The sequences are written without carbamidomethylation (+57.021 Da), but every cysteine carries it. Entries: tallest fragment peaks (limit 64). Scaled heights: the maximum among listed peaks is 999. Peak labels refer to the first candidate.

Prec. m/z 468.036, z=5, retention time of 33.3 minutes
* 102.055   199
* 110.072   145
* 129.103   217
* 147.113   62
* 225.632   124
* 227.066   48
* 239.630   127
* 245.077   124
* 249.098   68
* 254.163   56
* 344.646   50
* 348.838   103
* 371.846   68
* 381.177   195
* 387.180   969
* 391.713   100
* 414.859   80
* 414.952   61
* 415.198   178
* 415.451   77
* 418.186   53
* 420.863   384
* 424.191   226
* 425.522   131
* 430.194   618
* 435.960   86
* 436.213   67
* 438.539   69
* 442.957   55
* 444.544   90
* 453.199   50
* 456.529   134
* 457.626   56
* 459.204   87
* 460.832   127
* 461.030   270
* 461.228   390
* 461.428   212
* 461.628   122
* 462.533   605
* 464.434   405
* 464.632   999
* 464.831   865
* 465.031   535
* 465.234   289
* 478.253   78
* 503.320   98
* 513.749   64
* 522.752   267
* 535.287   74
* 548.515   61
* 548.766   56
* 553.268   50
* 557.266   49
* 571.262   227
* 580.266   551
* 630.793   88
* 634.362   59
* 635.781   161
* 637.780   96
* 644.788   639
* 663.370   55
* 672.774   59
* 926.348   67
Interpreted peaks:
| m/z | ion |
|---|---|
| 147.113 | y1 +K |
| 503.320 | y4 +DKI |
| 634.362 | y5 +M |
| 535.287 | y14 3+ |
| 129.103 | y1-H2O |
| 249.098 | b2-NH3 |
| 464.434 | parent-H2O 5+ |
| 464.632 | parent-NH3 5+ |
| 102.055 | Imm-E |
| 110.072 | Imm-H |
| 464.831 | parent-NH3 5+ 13C |
| 465.031 | parent-NH3 5+ 13C2 |
| 465.234 | parent-NH3 5+ 13C3 |
Putative peptide: QHDQSHGDQNEKKGIMDKIK (uncertain)
Neutral mass: 2335.144 Da

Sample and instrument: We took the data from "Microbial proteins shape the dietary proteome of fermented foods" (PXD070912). Experimental condition: material: tempeh; extract: SDS lysate, S-Trap tryptic peptides. Peptides were generated by digestion with trypsin. Spectra were recorded on Orbitrap Exploris 480 using HCD fragmentation.